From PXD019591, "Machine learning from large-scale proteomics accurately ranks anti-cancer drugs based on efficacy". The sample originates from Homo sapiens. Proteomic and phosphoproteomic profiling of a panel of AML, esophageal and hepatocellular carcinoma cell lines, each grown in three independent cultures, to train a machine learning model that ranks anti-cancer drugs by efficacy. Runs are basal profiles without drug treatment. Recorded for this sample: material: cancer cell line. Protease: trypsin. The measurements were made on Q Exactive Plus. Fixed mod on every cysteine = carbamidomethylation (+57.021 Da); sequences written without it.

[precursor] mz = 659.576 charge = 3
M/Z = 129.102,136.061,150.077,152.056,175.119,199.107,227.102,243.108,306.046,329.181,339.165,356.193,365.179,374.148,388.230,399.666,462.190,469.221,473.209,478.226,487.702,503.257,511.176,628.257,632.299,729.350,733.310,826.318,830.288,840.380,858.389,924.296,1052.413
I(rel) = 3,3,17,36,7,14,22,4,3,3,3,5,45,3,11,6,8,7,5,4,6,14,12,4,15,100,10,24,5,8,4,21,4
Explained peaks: y1 at 175.119; int. EP-CO at 199.107; int. EP at 227.102; b3 at 329.181; y6++ at 365.179; y3 at 388.230; y8-H2O++ at 469.221; y8++ at 478.226; y4 at 503.257; b9-H3PO4++ at 511.176; b6-H3PO4 at 628.257; y5 at 632.299; y6 at 729.350; y7-H2O at 840.380; y7 at 858.389; b8-H3PO4 at 924.296
Matches:
* KAEDS[Phospho]DS[Phospho]EPEPEDNVR 99%
Modified residues: phosphorylation on S5 and phosphorylation on S7 | Elemental formula: C72H115N21O40P2 | Theoretical neutral mass: 1975.7085 Da | Matched intensity: 67% | Backbone bonds with an ion: 8 of 15 | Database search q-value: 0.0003 | Precursor neutral mass: 1975.706 Da